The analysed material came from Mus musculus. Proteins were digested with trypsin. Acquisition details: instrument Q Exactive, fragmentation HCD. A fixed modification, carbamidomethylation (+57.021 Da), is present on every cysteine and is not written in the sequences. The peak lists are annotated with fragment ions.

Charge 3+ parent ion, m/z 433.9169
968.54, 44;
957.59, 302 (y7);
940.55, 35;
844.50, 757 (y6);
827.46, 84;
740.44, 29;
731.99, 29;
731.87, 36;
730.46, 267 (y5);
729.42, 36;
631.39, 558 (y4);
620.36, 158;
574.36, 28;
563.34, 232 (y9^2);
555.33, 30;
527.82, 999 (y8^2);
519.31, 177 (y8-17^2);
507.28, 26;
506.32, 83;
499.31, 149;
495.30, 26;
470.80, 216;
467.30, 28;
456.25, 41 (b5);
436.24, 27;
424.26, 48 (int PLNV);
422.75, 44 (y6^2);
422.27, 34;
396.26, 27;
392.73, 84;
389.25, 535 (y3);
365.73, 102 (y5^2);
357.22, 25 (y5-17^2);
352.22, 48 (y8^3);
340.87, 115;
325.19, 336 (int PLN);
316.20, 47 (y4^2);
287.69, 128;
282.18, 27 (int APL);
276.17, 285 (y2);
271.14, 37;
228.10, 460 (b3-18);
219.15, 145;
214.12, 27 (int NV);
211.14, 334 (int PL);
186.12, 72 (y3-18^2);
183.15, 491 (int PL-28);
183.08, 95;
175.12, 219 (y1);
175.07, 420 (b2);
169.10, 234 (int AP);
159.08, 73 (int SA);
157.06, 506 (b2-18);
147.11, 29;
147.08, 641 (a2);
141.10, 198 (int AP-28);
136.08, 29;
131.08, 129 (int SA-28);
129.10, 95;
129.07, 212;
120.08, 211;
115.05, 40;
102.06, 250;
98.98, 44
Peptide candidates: {"SSAPLNVK[+114.0429]LTR": 0.99}
Mods: a diglycine remnant of ubiquitin on K8
Molecular formula: C55H98N18O18
Monoisotopic mass: 1298.7306 Da
Precursor mass error: -1.4 ppm
Matched intensity: 77%
Cleavages seen: 9 of 10
Organism: Mus musculus
Order taken from the database: none